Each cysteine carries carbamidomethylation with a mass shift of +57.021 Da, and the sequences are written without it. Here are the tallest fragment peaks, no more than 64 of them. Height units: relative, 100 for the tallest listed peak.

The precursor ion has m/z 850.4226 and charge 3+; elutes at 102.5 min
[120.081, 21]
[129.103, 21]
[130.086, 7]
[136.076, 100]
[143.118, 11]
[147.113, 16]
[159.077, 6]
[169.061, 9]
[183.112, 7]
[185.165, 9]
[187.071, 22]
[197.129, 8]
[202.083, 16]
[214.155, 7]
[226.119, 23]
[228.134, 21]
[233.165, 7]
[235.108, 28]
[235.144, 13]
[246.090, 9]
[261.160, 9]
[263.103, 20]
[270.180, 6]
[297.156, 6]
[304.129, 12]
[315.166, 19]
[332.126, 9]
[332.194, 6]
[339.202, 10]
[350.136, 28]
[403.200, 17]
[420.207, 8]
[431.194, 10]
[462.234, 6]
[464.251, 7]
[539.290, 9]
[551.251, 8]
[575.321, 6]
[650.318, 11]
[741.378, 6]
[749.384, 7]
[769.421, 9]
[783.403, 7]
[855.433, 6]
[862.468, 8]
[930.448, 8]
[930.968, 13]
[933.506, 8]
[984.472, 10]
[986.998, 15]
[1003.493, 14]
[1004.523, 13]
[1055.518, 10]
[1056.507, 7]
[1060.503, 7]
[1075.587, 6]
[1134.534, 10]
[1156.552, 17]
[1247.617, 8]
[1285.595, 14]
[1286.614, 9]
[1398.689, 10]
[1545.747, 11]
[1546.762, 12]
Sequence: EGYVQISNIFLETAENEKEHAK, almost certain
Modifications: none
Calculated mass: 2548.2445 Da
Error: +0.6 ppm
Matched intensity: 59%
Cleavages seen: 13 of 21
Neutral mass: 2548.246 Da
Annotated peaks:
imm F: 120.081
y1-H2O+: 129.103
y1-NH3+: 130.086
imm Y: 136.076
y1+: 147.113
a2+: 159.077
b2-H2O+: 169.061
b2+: 187.071
internal SN: 202.083
internal VQ: 228.134
internal IF-CO: 233.165
internal IF: 261.160
internal ISN-H2O: 297.156
internal ISN: 315.166
b3-H2O+: 332.126
b3+: 350.136
b4-H2O+: 431.194
internal SNIF: 462.234
y6+: 741.378
y7+: 855.433
y16++: 930.448
y8+: 984.472
y17++: 986.998
b9+: 1004.523
y9+: 1055.518
b10-NH3+: 1134.534
y10+: 1156.552
b11-NH3+: 1247.617
y11+: 1285.595
y12+: 1398.689
y13+: 1545.747
y13+ iso1: 1546.762

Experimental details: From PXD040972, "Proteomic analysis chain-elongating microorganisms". Conditions of this sample: organism: Clostridium kluyveri-dominated enrichment culture; material: cell pellet; medium: mineral medium. Peptides were generated by digestion with trypsin. The instrument in this experiment was Q Exactive; ions were fragmented by HCD.